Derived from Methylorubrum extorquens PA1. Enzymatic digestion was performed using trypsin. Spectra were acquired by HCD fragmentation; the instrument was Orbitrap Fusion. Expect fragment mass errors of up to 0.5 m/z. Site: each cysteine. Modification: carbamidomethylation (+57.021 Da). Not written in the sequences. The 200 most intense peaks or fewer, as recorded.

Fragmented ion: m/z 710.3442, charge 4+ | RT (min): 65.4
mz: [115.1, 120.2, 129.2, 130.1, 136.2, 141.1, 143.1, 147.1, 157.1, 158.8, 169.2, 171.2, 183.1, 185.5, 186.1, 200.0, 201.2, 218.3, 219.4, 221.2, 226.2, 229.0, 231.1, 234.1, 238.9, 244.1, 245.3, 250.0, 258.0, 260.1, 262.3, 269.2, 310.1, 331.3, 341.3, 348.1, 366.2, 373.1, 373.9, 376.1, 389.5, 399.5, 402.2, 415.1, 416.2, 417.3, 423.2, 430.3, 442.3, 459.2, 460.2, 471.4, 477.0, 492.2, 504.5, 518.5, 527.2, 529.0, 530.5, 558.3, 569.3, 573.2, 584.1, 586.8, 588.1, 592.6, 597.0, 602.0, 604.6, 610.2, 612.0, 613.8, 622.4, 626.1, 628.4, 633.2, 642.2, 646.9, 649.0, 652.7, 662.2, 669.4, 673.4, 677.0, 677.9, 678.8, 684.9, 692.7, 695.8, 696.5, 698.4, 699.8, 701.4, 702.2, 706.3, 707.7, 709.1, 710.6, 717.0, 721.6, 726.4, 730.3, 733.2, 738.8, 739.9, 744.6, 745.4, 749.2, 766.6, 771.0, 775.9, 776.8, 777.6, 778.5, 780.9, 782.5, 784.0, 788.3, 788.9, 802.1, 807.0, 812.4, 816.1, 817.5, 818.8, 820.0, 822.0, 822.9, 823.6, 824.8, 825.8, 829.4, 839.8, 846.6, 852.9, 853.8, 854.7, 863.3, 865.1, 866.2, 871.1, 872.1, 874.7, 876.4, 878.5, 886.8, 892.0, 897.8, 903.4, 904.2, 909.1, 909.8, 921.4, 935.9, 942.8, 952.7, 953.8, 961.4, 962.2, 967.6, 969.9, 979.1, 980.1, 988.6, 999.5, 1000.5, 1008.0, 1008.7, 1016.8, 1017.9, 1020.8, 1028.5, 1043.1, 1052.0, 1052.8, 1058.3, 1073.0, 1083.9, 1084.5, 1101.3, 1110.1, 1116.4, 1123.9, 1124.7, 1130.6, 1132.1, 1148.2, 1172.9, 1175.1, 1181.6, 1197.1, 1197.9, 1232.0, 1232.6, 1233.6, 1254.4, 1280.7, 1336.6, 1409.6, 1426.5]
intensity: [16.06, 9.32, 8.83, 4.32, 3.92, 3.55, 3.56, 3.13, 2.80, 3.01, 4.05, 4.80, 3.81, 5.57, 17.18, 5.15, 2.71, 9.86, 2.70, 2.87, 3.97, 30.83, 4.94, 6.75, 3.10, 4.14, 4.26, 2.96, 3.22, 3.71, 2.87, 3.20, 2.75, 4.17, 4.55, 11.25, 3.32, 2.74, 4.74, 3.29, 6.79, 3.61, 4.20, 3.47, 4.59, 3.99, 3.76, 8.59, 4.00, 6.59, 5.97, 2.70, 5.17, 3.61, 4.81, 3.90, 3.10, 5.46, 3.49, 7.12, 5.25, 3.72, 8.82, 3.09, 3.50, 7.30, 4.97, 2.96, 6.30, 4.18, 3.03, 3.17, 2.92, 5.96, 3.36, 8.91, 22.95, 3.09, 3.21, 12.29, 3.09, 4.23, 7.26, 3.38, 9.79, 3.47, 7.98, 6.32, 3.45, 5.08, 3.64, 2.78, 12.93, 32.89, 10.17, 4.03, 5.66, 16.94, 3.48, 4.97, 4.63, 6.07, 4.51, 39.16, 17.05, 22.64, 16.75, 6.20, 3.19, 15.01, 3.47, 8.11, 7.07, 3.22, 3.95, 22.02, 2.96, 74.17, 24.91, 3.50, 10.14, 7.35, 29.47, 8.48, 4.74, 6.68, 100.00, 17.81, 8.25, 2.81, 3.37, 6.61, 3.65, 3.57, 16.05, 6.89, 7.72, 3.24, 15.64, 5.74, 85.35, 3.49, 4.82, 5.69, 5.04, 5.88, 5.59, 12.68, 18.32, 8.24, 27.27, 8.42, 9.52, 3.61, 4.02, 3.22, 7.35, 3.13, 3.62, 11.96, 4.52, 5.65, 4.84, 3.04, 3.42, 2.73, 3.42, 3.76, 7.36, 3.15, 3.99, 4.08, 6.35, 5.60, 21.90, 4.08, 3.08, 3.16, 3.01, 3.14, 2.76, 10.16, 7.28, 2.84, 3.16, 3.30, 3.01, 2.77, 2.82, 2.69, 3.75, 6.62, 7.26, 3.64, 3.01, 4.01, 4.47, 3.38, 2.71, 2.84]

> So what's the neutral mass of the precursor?
Using (m/z − 1.00728) × 4, the mass is 2837.348 Da.

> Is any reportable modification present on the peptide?
Modified: yes (carbamylation on the N-terminus).

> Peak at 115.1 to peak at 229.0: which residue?
Here the gap is 113.9, a match for asparagine (N) with its residue mass of 114.0.

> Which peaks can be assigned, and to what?
147.1 (y1 +K), 218.3 (y2 +A), 331.3 (y3 +I), 430.3 (y4 +V), 558.3 (y5 +K), 673.4 (y6 +D), 744.6 (y7 +A), 642.2 (y12 2+), 771.0 (y14 2+ +EE), 852.9 (y15 2+ +Y), 921.4 (y16 2+ +H), 702.2 (y18 3+ +FD), 1116.4 (y19 2+ +Q), 788.3 (y20 3+ +M), 822.0 (y21 3+ +T), 871.1 (y22 3+ +F), 909.1 (y23 3+ +N), 115.1 (b1 +[+43.0058]-A), 229.0 (b2 +N), 376.1 (b3 +F), 129.2 (y1-H2O), 633.2 (y12-H2O 2+), 348.1 (a3), 120.2 (Imm-F)

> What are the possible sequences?
[+43.0058]-ANFTMQFDHYEEVPRGEADKVIAK (prob. 85%)

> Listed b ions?
b1, b2 and b3.

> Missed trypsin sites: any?
The chain stayed uncut after R15 and K20, which makes 2.

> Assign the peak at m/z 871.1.
m/z 871.1: y22 3+, the last 22 residues (FTMQFDHYEEVPRGEADKVIAK), charge 3+.

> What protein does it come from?
Elongation factor G (fusA, A9W4P8), residues 666 to 689.